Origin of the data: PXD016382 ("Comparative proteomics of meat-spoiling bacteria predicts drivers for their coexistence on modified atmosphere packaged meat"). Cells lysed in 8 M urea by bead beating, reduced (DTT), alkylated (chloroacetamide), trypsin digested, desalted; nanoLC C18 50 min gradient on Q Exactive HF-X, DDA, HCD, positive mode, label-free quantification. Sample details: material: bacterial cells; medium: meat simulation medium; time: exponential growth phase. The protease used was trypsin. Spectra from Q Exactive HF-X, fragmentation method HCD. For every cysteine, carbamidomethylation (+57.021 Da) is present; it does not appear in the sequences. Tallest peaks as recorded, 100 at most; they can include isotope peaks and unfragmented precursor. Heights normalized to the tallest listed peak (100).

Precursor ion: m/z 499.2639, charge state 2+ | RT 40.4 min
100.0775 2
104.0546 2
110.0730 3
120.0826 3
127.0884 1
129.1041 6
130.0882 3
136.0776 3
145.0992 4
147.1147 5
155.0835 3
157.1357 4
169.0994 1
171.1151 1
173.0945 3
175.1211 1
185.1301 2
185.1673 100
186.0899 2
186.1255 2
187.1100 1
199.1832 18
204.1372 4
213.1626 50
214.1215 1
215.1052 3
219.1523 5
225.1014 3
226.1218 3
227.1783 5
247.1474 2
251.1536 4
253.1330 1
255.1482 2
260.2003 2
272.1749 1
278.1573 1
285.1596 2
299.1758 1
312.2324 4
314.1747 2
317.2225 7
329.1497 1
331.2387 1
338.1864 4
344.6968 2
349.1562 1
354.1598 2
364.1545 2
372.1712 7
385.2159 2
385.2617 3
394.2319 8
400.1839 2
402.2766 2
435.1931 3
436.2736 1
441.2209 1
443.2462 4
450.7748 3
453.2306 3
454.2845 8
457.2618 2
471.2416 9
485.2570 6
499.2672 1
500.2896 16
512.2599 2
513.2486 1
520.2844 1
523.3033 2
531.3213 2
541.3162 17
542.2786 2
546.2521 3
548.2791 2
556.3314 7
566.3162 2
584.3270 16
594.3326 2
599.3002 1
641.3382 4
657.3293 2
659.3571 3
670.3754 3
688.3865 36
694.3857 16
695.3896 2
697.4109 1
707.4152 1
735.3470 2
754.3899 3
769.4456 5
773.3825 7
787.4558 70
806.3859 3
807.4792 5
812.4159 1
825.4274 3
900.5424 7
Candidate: ATAIEAYMK
Certainty: 90%
Not ruled out: none
Modifications: none
Formula: C44H72N10O14S
Calculated monoisotopic mass: 996.4950 Da
Intensity explained: 7%
Backbone bonds with an ion: 6 of 8
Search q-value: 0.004
Residues the ladder does not order: A1-T2, I4-E5
Matched peaks:
129.1041,y1-H2O
147.1147,y1
145.0992,a2
136.0776,Y immonium
825.4274,y7
155.0835,b2-H2O
173.0945,b2
130.0882,y1-NH3
226.1218,b3-H2O
754.3899,y6
104.0546,M immonium
512.2599,y4
278.1573,y2
441.2209,y3